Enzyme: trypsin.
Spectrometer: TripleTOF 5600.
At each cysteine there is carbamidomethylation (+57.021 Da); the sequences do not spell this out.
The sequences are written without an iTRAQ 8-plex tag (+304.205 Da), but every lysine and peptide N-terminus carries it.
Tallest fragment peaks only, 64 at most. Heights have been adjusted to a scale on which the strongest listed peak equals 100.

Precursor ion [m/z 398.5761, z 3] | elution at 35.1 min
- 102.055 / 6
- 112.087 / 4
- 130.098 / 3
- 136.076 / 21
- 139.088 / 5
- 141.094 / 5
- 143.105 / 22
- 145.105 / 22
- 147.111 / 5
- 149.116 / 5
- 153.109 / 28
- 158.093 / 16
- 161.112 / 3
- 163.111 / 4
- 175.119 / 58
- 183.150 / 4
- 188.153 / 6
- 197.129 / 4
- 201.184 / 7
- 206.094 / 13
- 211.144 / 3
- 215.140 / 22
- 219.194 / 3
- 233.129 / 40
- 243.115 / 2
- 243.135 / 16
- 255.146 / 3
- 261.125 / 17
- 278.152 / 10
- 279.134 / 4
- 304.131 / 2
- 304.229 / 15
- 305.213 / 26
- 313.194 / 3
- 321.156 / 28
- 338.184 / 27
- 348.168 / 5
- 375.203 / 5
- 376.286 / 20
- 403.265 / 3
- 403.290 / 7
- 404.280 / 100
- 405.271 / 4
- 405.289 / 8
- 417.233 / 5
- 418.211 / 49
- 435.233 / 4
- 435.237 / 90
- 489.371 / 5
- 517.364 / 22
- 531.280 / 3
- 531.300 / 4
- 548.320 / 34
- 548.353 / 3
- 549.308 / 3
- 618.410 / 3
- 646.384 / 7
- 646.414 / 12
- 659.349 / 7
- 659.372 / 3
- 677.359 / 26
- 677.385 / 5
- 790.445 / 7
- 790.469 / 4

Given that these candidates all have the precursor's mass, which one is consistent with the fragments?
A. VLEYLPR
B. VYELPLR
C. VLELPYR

C = VLELPYR. Count the b and y ions that match: 7 for A, 3 for B and 9 for C.

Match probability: 0.99
Fragment ions: imm(E) (102.06), imm(R-NH3) (112.09), imm(Y) (136.08), y(1)-NH3 (158.09), y(1) (175.12), internal LP-CO (183.15), internal LP (211.14), internal LE-CO (215.14), internal PY-CO (233.13), internal LE (243.14), internal PY (261.13), tag ion (305.21), y(2)-NH3 (321.16), y(2) (338.18), a(1) (376.29), b(1) (404.28), y(3)-NH3 (418.21), y(3) (435.23), a(2) (489.37), b(2) (517.36), y(4)-NH3 (531.30), y(4) (548.32), a(3) (618.41), b(3) (646.41), y(5)-H2O (659.35), y(5) (677.36), y(6) (790.45)